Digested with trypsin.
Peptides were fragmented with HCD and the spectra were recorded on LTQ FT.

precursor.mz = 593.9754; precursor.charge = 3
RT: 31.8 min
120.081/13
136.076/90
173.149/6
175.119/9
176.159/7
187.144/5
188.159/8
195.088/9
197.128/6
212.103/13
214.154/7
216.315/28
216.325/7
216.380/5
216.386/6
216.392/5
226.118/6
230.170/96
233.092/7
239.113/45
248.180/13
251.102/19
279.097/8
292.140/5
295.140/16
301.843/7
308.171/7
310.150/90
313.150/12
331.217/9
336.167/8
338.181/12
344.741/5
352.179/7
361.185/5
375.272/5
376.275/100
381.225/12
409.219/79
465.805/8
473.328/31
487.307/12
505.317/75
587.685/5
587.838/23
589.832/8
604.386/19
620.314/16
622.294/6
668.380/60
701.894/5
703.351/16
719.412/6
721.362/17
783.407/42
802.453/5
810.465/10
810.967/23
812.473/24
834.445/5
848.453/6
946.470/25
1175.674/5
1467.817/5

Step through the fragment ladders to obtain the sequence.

Charge 3+ and m/z 593.9754 put the neutral mass of the precursor at 1778.904 Da.

The y ladder begins at 19.018 (water plus a proton) and is read from the C-terminus:
y1 376.275: +357.257 = K(+229.16)
y2 505.317: +129.042 = E
y3 668.380: +163.063 = Y
y4 783.407: +115.027 = D
y5 946.470: +163.063 = Y
From the last y ion to the whole peptide (MH+): 833.44 = residues left unassigned

Starting from a proton (1.007), the b series reads from the N-terminus:
b2 239.113: +238.106 = perhaps H + T (order unknown)
b3 310.150: +71.037 = A
b4 409.219: +99.069 = V
b6 620.314: +211.095 = perhaps N + P (order unknown)
b7 721.362: +101.048 = T
b8 834.445: +113.083 = L/I

Partial sequence: (238.106 Da)AV(211.095 Da)TLYDYEK[TMT6plex]. Read L as L or I.

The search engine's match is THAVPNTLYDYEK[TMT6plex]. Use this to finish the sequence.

TH weighs 238.107, for the gap of 238.106.
PN weighs 211.096, for the gap of 211.095.
Its calculated mass is 1778.904 Da, and the precursor gives 1778.904.

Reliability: secure, 99%
Peak labels: 376.275: y(1), 230.170: whole tag, 136.076: Imm-Y, 310.150: b(3), 409.219: b(4), 505.317: y(2), 668.380: y(3), 239.113: b(2), 783.407: y(4), 946.470: y(5), 251.102: int(YD-CO), 721.362: b(7), 620.314: b(6), 703.351: b(7)-H2O, 295.140: int(PNT-H2O), 212.103: int(PN), 487.307: y(2)-H2O, 381.225: a(4), 313.150: int(PNT), 279.097: int(YD), 352.179: b(7)-H2O^2+, 308.171: int(HAV), 197.128: int(VP), 361.185: b(7)^2+, 292.140: b(3)-H2O, 834.445: b(8)